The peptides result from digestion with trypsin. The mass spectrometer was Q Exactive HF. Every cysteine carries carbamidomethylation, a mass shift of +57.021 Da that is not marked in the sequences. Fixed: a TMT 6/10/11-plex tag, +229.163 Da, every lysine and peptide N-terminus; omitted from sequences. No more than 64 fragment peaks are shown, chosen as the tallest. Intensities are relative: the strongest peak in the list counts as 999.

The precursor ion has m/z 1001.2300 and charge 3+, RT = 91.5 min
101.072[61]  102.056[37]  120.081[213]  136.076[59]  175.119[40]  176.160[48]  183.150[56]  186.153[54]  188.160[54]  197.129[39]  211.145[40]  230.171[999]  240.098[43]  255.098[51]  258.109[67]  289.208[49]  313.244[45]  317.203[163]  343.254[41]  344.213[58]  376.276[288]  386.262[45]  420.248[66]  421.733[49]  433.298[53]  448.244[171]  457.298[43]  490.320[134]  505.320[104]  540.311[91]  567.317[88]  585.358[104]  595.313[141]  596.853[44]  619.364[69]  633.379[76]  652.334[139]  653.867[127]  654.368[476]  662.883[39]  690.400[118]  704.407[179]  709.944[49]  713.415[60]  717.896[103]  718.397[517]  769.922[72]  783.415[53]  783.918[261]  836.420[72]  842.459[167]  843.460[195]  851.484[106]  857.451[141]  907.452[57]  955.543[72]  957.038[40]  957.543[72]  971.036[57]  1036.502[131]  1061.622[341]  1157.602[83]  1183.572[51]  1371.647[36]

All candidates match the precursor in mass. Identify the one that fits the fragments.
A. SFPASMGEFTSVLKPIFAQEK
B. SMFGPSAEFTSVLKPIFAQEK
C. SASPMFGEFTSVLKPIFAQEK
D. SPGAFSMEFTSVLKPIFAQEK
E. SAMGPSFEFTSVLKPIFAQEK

B, which is SMFGPSAEFTSVLKPIFAQEK. Matching the b and y ions to the spectrum gives 13 for A, 16 for B, 13 for C, 13 for D and 13 for E.

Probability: 99%
Interpreted peaks: Q immonium 101.072, E immonium 102.056, F immonium 120.081, tag ion 230.171, a1 289.208, b1 317.203, y1 376.276, a2 420.248, b2 448.244, y2 505.320, a3 567.317, b3 595.313, y3 633.379, b4 652.334, y8++ 709.944, b6 836.420, y5 851.484, b7 907.452, b14++ 971.036, b8 1036.502, y7 1061.622, b9 1183.572, b11 1371.647